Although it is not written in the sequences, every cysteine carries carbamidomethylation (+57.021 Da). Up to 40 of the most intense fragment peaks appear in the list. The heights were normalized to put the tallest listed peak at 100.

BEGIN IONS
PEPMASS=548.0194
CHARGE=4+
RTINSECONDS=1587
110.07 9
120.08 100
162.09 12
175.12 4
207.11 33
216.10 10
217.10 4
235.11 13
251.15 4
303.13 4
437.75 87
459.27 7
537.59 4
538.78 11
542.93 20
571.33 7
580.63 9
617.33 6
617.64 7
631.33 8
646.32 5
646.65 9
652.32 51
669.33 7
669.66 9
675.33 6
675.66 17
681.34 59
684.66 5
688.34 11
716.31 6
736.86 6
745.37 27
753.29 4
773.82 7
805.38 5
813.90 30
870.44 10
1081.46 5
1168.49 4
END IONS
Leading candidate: FSSQIHNNGQSDFRPKNGR [99%]
Modified residues: none
Molecular formula: C92H141N33O30
Precursor error: -1.7 ppm
Share of listed intensity explained: 81%
Organism: Homo sapiens
Neutral mass: 2188.048 Da
Order taken from the database: S3-Q4, G9-Q10, S11-D12, F13-R14, P15-G18
Fragment annotation: y1 (175.12) | y5 (571.33) | y7²⁺ (437.75) | y9²⁺ (538.78) | y11²⁺ (631.33) | y12²⁺ (688.34) | y13²⁺ (745.37) | y14²⁺ (813.90) | y14³⁺ (542.93) | y15²⁺ (870.44) | y15³⁺ (580.63) | y17³⁺ (652.32) | y18³⁺ (681.34) | b2 (235.11) | y13-NH3²⁺ (736.86) | y14-NH3²⁺ (805.38) | b2-H2O (217.10) | a2 (207.11) | int SQ (216.10) | int IH (251.15) | int SSQ (303.13) | imm. H (110.07) | imm. F (120.08)

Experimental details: The sample derives from Homo sapiens. Digest: trypsin. The fragments were produced by HCD.